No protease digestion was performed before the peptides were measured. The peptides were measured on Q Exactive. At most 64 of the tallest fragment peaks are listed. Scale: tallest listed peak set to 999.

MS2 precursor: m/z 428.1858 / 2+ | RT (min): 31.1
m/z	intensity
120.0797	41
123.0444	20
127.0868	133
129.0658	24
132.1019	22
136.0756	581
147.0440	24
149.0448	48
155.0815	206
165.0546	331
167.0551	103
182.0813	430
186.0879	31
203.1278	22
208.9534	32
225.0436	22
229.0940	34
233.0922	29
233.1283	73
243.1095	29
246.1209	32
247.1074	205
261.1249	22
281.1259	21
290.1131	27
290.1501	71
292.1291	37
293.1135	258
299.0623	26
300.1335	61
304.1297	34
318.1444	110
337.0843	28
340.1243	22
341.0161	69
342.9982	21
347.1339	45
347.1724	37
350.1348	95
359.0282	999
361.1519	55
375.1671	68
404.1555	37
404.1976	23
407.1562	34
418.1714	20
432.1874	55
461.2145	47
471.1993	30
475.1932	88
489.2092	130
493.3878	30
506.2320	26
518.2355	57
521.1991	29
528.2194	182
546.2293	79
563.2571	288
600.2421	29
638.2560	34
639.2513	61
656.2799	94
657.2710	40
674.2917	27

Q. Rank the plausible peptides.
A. GPYGGGGQY
Reliability: very high, 99%
Lower-ranked matches: none

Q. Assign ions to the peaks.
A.
127.09	a2
136.08	Imm-Y
155.08	b2
182.08	y1
186.09	int(GQ)
229.09	int(GGGG)
233.13	int(PY-CO)
243.11	int(GGQ)
261.12	int(PY)
290.15	a3
292.13	y2-H2O
293.11	y2-NH3
300.13	b3-H2O
318.14	b3
347.17	a4
350.13	y3-NH3
375.17	b4
407.16	y4-NH3
432.19	b5
461.21	a6
471.20	b6-H2O
489.21	b6
518.24	a7
521.20	y6-NH3
528.22	b7-H2O
546.23	b7
656.28	b8-H2O
674.29	b8

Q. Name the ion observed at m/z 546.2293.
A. m/z 546.2293 is b7: the first 7 residues (GPYGGGG), charge 1+.

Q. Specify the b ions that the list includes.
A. b2, b3, b4, b5, b6, b7 and b8.

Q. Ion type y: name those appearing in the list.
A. y1.